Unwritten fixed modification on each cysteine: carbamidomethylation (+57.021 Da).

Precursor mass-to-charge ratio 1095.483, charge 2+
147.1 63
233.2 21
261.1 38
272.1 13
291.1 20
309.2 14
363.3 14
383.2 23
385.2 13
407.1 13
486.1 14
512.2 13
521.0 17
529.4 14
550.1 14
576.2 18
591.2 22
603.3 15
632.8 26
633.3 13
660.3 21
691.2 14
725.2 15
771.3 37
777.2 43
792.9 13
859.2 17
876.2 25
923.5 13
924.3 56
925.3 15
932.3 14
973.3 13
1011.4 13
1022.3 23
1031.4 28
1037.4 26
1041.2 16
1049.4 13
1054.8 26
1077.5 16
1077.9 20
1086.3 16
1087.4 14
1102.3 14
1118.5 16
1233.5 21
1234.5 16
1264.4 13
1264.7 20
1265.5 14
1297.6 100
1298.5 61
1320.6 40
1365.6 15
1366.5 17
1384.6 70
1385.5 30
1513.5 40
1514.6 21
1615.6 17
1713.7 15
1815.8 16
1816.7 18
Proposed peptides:
- M[+15.9949]LNSNTESPYLM[+15.9949]WNNSTR (secure, 99%)
Modifications: oxidation on M1 and oxidation on M12 | Calculated mass: 2188.9518 Da | Explained intensity: 47% | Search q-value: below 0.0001 | From protein: DnaJ heat shock protein family (Hsp40) member C13 (Dnajc13, D4AFX7) | Protein positions: 1637-1654 | Order taken from the database: M1-L2, S4-N5, P9-Y10, S16-R18
Fragment assignments:
147.1 63 n/a
233.2 21 n/a
261.1 38 b2
272.1 13 n/a
291.1 20 n/a
309.2 14 n/a
363.3 14 y3
383.2 23 n/a
385.2 13 n/a
407.1 13 n/a
486.1 14 n/a
512.2 13 n/a
521.0 17 n/a
529.4 14 n/a
550.1 14 n/a
576.2 18 b5
591.2 22 y5
603.3 15 n/a
632.8 26 n/a
633.3 13 n/a
660.3 21 b6-17
691.2 14 n/a
725.2 15 n/a
771.3 37 n/a
777.2 43 y6
792.9 13 n/a
859.2 17 n/a
876.2 25 b8-17
923.5 13 n/a
924.3 56 y7
925.3 15 y7+i
932.3 14 n/a
973.3 13 b9-17
1011.4 13 n/a
1022.3 23 n/a
1031.4 28 n/a
1037.4 26 y8
1041.2 16 n/a
1049.4 13 n/a
1054.8 26 n/a
1077.5 16 n/a
1077.9 20 n/a
1086.3 16 p-18^2
1087.4 14 n/a
1102.3 14 n/a
1118.5 16 n/a
1233.5 21 n/a
1234.5 16 n/a
1264.4 13 n/a
1264.7 20 n/a
1265.5 14 n/a
1297.6 100 y10
1298.5 61 y10+i
1320.6 40 n/a
1365.6 15 n/a
1366.5 17 y11-18
1384.6 70 y11
1385.5 30 y11+i
1513.5 40 y12
1514.6 21 y12+i
1615.6 17 n/a
1713.7 15 b14
1815.8 16 y15
1816.7 18 y15+i

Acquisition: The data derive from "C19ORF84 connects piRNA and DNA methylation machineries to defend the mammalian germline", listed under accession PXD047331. The biological source of the sample is Mus musculus. Enzyme used for proteolysis: trypsin. MS/MS on Orbitrap Fusion Lumos, fragmentation by HCD. Fragment m/z values are accurate only to about 0.5.